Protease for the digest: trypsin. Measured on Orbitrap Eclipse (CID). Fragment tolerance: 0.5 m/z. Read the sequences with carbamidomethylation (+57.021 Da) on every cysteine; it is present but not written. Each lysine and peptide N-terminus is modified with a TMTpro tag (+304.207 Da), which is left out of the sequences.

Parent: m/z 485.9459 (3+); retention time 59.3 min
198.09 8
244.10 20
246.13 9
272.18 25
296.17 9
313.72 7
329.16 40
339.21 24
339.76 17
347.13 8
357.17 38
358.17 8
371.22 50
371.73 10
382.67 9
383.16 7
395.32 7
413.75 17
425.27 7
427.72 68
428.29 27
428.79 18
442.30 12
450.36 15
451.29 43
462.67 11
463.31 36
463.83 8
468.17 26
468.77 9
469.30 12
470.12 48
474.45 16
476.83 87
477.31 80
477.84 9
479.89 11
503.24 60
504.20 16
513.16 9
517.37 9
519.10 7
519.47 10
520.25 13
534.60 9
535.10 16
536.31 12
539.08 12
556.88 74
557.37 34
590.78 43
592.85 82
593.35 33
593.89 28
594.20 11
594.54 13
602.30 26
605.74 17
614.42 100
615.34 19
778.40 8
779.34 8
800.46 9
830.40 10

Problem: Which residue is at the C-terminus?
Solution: Arginine, i.e. R.

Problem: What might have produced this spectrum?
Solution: HALDLVGAEAR (confidence 99%)

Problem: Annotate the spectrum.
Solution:
mz,ion
246.13,y2+
503.24,y5+
602.30,y6+
830.40,y8+
442.30,b1+
513.16,b2+
313.72,b3++
371.22,b4++
427.72,b5++
477.31,b6++
605.74,b9++
504.20,y5+ M+1

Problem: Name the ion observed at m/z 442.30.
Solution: It is b1+ at m/z 442.30: the first residue (H), charge 1+.

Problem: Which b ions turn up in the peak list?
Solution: b1, b2, b3, b4, b5, b6 and b9.